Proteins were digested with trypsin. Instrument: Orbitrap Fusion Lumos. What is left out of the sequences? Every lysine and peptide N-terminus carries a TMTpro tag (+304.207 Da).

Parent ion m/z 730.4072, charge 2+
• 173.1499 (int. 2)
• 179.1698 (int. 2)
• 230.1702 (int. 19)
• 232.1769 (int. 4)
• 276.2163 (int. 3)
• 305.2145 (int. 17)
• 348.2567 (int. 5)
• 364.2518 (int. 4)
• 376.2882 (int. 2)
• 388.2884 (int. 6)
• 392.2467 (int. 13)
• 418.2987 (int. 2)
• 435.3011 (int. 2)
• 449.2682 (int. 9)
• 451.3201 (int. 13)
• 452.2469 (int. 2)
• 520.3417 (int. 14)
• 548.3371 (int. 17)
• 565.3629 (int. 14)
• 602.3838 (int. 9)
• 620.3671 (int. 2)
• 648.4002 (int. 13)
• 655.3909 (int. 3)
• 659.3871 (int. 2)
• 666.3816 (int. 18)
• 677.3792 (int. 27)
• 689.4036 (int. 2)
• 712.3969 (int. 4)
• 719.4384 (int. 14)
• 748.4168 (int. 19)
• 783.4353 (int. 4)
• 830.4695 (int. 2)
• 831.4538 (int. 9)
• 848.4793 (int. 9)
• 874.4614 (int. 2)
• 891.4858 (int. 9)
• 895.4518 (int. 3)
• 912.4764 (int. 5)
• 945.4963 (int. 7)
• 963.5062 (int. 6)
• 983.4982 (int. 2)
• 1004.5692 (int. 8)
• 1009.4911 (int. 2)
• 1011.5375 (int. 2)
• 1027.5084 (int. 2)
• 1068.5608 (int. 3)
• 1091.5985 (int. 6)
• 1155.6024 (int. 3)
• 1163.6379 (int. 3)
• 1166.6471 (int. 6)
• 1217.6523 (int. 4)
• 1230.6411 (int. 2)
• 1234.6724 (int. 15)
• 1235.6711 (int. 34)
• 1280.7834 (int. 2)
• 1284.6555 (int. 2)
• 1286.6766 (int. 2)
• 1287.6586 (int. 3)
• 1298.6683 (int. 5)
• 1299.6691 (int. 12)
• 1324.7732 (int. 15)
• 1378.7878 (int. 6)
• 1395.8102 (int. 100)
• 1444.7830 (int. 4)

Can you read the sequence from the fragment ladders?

Precursor neutral mass is 1458.800 Da (m/z 730.4072, charge state 2+).

The y ladder begins at 19.018 (water plus a proton) and is read from the C-terminus:
y1 451.3201: +432.3023 = K(+304.21)
y2 565.3629: +114.0428 = N
y3 712.3969: +147.0340 = M(+15.99)
y4 783.4353: +71.0384 = A
y5 912.4764: +129.0411 = E
y6 1011.5375: +99.0611 = V
y7 1068.5608: +57.0233 = G
Interval from the last y ion to the full peptide (MH+): 391.25 = S with the terminal +304.21

Series: b; read from: N-terminus; start: a proton (1.007):
b1 392.2467: +391.2394 = S with the terminal +304.21
b2 449.2682: +57.0215 = G
b3 548.3371: +99.0689 = V
b4 677.3792: +129.0421 = E
b5 748.4168: +71.0376 = A
b6 895.4518: +147.0350 = M(+15.99)
b7 1009.4911: +114.0393 = N
Mass difference, last b ion to MH+ minus H2O: 432.31 = K(+304.21)

The peptide that matches is SGVEAM[+15.9949]NK, with a calculated mass of 1458.800 Da.

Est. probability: 0.99
Interpreted peaks: 305.2145: cleaved tag | 364.2518: a1 | 392.2467: b1 | 449.2682: b2 | 451.3201: y1 | 520.3417: a3 | 548.3371: b3 | 565.3629: y2 | 648.4002: y3-CH4SO | 677.3792: b4 | 712.3969: y3 | 719.4384: y4-CH4SO | 748.4168: b5 | 783.4353: y4 | 831.4538: b6-CH4SO | 848.4793: y5-CH4SO | 895.4518: b6 | 912.4764: y5 | 945.4963: b7-CH4SO | 1004.5692: y7-CH4SO | 1009.4911: b7 | 1011.5375: y6 | 1068.5608: y7